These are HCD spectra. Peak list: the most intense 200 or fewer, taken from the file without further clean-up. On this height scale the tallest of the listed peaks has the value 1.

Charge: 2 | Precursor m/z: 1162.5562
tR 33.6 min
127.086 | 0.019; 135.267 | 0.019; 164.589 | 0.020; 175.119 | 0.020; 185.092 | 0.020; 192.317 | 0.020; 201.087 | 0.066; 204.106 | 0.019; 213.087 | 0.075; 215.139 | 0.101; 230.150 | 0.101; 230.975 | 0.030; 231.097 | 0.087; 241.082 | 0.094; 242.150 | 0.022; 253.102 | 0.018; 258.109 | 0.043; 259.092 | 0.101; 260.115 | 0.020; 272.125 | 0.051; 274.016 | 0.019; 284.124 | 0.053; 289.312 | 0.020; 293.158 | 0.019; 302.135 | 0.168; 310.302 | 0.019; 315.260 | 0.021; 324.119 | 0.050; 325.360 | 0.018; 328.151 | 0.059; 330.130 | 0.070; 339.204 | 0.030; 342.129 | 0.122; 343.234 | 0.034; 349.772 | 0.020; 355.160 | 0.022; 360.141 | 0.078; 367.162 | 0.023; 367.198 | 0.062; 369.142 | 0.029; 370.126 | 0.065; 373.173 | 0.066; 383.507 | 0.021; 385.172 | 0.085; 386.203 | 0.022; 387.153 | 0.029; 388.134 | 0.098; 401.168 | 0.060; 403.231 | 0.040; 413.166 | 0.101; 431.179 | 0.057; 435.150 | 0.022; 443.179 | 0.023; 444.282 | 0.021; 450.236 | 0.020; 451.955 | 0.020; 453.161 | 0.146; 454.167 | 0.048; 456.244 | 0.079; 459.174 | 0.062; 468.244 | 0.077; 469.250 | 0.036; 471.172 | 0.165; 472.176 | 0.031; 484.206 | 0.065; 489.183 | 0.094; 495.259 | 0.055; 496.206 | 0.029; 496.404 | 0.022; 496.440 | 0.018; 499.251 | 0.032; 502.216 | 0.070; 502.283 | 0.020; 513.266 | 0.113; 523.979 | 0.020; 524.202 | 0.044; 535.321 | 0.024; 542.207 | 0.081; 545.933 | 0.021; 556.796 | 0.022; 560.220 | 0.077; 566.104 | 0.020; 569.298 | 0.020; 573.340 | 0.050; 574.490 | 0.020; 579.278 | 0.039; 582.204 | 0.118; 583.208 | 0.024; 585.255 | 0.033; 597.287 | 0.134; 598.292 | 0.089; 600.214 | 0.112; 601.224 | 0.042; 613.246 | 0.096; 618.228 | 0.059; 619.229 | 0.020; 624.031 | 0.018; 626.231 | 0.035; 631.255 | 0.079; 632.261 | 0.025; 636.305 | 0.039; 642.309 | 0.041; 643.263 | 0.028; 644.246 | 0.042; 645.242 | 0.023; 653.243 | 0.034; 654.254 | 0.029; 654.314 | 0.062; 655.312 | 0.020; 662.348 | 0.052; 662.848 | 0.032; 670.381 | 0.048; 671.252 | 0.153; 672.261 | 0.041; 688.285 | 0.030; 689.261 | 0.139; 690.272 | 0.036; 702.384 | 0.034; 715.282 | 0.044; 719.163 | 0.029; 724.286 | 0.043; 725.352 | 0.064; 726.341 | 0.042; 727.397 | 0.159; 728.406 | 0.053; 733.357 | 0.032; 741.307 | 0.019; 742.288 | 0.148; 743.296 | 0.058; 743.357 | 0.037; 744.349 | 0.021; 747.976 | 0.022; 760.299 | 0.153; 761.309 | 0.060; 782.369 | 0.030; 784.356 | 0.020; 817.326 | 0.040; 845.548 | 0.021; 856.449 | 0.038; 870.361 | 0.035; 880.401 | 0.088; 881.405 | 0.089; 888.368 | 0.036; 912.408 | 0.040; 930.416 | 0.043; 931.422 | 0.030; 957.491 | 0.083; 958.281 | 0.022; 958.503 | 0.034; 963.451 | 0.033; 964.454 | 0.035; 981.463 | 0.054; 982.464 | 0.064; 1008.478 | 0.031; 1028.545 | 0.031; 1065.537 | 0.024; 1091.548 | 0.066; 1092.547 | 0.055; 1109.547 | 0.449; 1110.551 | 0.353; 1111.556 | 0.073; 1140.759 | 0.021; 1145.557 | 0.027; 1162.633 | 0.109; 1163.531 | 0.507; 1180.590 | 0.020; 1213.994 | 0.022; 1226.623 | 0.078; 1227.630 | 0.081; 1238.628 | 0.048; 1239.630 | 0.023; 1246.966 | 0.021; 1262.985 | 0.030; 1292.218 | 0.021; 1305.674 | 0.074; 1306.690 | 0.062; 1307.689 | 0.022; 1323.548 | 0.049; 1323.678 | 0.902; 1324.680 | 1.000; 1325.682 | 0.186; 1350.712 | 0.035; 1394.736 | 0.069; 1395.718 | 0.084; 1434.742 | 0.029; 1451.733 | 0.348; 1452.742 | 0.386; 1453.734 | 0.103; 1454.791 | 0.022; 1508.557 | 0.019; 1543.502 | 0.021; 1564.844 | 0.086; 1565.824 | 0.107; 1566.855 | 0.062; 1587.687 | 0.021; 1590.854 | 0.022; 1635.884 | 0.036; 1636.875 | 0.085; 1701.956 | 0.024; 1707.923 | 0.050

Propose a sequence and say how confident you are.
- EEETEAAIGAPPTATEGPETKPV, very strong

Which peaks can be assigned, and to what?
- y2, 215.14
- a2, 231.10
- b2-H2O, 241.08
- internal-AIG, 242.15
- b2, 259.09
- internal-EAA, 272.13
- internal-EGP, 284.12
- internal-TEA, 302.14
- internal-PET, 328.15
- internal-IGAP, 339.20
- y3, 343.23
- a3, 360.14
- internal-APPT, 367.20
- b3-H2O, 370.13
- internal-TEAA, 373.17
- internal-TEGP, 385.17
- b3, 388.13
- internal-EGPE, 413.17
- internal-ETEA, 431.18
- y4, 444.28
- internal-PETK, 456.24
- internal-PPTAT, 468.24
- internal-PPTAT M+1, 469.25
- b4-H2O, 471.17
- b4-H2O M+1, 472.18
- b4, 489.18
- internal-PPTATE, 597.29
- internal-PPTATE M+1, 598.29
- b5-H2O, 600.21
- b5, 618.23
- b5 M+1, 619.23
- y13++, 662.35
- y13++ M+1, 662.85
- y6, 670.38
- b6-H2O, 671.25
- b6-H2O M+1, 672.26
- b6, 689.26
- y7, 727.40
- y7 M+1, 728.41
- b7-H2O, 742.29
- b7-H2O M+1, 743.30
- b7, 760.30
- b7 M+1, 761.31
- y8, 856.45
- b9-H2O, 912.41
- b9, 930.42
- b9 M+1, 931.42
- y9, 957.49
- y10, 1028.55
- y12, 1226.62
- y12 M+1, 1227.63
- y13-H2O, 1305.67
- y13, 1323.68
- y13 M+1, 1324.68
- y13 M+2, 1325.68
- y14, 1394.74
- y15, 1451.73
- y15 M+1, 1452.74
- y15 M+2, 1453.73
- y16, 1564.84
- y17, 1635.88

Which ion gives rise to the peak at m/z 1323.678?
Identity of m/z 1323.678: y13 - the last 13 residues (PPTATEGPETKPV), charge 1+.

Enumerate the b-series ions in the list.
b2, b3, b4, b5, b6, b7 and b9.

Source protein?
Transcription intermediary factor 1-beta (TRIM28, Q13263), residues 555 to 577.

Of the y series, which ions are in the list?
y2, y3, y4, y6, y7, y8, y9, y10, y12, y13, y14, y15, y16 and y17.